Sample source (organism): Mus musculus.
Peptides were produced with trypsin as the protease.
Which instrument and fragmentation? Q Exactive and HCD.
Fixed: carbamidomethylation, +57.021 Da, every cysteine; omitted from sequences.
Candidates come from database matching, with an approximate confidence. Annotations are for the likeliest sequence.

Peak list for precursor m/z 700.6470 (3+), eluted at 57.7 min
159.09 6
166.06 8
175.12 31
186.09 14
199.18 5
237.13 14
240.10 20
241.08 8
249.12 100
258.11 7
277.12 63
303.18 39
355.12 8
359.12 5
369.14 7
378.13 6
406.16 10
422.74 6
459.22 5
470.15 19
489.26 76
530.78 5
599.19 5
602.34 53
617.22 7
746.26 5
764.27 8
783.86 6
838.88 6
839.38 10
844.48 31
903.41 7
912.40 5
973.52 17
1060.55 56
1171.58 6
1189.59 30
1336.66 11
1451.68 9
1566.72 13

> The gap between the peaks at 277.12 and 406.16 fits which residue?
The spacing comes out at 129.04. That corresponds to glutamate (E), residue mass 129.04.

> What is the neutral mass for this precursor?
By the relation M = (m/z − 1.00728) × 3, M is 2098.919 Da.

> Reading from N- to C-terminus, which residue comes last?
R, arginine.

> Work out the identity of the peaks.
175.12: y1 | 303.18: y2 | 489.26: y3 | 602.34: y4 | 844.48: y5 | 422.74: y5++ | 973.52: y6 | 1060.55: y7 | 530.78: y7++ | 1189.59: y8 | 1336.66: y9 | 1451.68: y10 | 1566.72: y11 | 783.86: y11++ | 912.40: y13++ | 277.12: b2 | 406.16: b3 | 764.27: b6 | 1171.58: y8-H2O | 838.88: y12-H2O++ | 839.38: y12-NH3++ | 903.41: y13-H2O++ | 746.26: b6-H2O | 249.12: a2 | 240.10: internal EQ-H2O | 258.11: internal EQ | 359.12: internal QDD | 378.13: internal DDF | 459.22: internal SEK[GG] | 159.09: imm W

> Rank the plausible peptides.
{"FEEQDDFESEK[GG]LWQR": "99%"}

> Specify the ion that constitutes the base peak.
m/z 249.12: a2, the first 2 residues (FE), charge 1+, minus CO.

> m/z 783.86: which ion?
It is y11++ at m/z 783.86: the last 11 residues (DDFESEKLWQR), charge 2+.

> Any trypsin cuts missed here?
No site was missed.

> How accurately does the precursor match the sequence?
The calculated m/z is 700.6483, so the error is -1.9 ppm.